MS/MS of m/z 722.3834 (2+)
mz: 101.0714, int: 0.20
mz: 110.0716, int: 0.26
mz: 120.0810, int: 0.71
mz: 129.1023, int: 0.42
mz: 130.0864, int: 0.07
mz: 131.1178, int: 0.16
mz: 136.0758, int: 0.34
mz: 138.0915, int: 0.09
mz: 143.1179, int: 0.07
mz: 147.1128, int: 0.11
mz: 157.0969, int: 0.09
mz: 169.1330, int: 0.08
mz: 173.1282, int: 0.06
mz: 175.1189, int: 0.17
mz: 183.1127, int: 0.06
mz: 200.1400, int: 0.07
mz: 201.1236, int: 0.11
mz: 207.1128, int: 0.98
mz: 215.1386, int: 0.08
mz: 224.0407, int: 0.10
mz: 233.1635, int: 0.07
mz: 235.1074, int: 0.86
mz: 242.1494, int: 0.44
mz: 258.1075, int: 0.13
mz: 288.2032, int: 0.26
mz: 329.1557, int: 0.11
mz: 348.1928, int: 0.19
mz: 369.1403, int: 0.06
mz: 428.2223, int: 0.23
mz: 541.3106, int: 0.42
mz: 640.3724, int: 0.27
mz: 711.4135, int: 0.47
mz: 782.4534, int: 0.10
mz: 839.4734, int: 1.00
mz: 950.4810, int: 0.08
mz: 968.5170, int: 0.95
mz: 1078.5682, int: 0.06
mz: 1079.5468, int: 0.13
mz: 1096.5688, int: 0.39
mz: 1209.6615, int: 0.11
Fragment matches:
101.0714,imm(Q)
120.0810,imm(F)
175.1189,y1+
207.1128,a2+
235.1074,b2+
242.1494,internal LQ
258.1075,internal QE
329.1557,y3+
348.1928,b3+
428.2223,y4+
541.3106,y5+
640.3724,y6+
711.4135,y7+
782.4534,y8+
839.4734,y9+
968.5170,y10+
1078.5682,y11-H2O+
1079.5468,y11-NH3+
1096.5688,y11+
1209.6615,y12+
Matches:
1. SFLQEGAAVIVN[Ammonia-loss]GR 70%
Observed mass: 1442.752 Da

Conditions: Organism: Bacillus subtilis subsp. subtilis str. 168. Sample conditions: strain: 168. Enzyme used for proteolysis: trypsin. These spectra were measured on Q Exactive.